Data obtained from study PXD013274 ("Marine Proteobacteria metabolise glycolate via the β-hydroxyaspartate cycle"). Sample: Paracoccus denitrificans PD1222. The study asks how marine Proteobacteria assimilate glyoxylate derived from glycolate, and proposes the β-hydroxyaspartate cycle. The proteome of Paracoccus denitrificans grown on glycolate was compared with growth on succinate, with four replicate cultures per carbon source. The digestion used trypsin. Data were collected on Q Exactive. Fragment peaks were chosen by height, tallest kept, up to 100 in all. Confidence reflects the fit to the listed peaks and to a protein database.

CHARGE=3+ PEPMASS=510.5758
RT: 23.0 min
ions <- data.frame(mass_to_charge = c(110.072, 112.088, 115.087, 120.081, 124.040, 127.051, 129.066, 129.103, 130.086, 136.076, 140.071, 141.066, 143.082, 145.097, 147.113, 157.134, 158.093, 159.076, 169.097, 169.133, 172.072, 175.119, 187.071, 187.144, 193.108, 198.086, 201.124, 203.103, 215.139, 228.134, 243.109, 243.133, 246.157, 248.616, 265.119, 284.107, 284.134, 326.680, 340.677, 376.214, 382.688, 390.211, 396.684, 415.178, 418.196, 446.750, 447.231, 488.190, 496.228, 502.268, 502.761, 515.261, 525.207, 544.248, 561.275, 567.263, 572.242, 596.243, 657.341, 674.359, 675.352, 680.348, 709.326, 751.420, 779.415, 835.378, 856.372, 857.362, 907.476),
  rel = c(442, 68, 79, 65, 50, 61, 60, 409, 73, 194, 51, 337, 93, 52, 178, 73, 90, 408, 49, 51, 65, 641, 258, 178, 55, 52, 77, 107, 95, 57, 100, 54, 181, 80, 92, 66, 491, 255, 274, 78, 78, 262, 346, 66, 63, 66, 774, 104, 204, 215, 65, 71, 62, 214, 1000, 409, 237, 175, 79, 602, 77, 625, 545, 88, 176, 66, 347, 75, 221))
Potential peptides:
1. GEGGHSALM[Oxidation]INGSQR: 99%
Mods: oxidation on M9
Calculated mass: 1528.7052 Da
Error: +0.2 ppm
Matched intensity: 45%
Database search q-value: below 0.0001
Taxon: Paracoccus denitrificans
Measured neutral mass: 1528.706 Da
Peak assignments: 561.275: y5, 447.231: y4, 175.119: y1, 674.359: y6, 709.326: b8, 110.072: imm. H, 159.076: a2, 856.372: b9, 390.211: y3, 187.071: b2, 544.248: y5-NH3, 596.243: b7, 158.093: y1-NH3, 657.341: y6-NH3, 112.088: imm. R-NH3, 172.072: internal-NG, 525.207: b6, 228.134: internal-IN